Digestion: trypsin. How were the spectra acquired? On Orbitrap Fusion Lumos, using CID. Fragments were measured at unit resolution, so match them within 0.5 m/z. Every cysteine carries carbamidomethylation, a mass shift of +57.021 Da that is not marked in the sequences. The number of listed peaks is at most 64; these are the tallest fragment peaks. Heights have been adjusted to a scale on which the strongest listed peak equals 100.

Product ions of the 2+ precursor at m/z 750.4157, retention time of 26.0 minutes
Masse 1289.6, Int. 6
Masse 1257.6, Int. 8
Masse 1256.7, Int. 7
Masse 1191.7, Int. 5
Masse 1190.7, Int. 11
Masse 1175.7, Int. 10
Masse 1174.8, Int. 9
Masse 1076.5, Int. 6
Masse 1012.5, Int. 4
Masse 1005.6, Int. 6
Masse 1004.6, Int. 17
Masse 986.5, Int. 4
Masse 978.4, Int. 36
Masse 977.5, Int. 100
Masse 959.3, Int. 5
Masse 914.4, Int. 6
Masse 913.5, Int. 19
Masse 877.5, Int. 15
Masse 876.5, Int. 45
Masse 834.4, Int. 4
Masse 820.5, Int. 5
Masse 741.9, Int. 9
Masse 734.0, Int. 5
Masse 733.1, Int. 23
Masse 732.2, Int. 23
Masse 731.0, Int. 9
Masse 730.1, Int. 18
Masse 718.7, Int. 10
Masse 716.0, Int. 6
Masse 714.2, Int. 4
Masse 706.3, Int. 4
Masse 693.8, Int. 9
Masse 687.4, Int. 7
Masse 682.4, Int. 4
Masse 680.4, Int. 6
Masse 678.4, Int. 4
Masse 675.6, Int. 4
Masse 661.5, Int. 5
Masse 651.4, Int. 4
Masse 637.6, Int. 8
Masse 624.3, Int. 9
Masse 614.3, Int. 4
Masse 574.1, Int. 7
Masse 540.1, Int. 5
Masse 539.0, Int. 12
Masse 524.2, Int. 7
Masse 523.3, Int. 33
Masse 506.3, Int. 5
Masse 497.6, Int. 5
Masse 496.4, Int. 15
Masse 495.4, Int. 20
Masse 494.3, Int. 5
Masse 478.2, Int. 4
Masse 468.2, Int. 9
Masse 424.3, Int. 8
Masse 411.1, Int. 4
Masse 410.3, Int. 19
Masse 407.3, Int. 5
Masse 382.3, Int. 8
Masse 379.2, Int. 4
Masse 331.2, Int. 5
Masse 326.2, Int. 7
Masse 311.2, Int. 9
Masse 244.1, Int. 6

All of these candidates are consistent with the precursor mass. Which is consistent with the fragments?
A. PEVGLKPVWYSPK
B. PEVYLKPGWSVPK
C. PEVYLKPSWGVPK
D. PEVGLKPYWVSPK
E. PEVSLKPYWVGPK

A fits best. Per candidate, the matched b and y ions number 14 for A, 7 for B, 8 for C, 10 for D and 6 for E.

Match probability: 0.99
Peaks accounted for: y2 244.1, y3 331.2, y4 494.3, y5 680.4, y7 876.5, y8 1004.6, y10 1174.8, y11++ 637.6, b3 326.2, b6 624.3, b8 820.5, y8-H2O 986.5, b5-H2O 478.2, a5 468.2, y7 isotope 877.5, y8 isotope 1005.6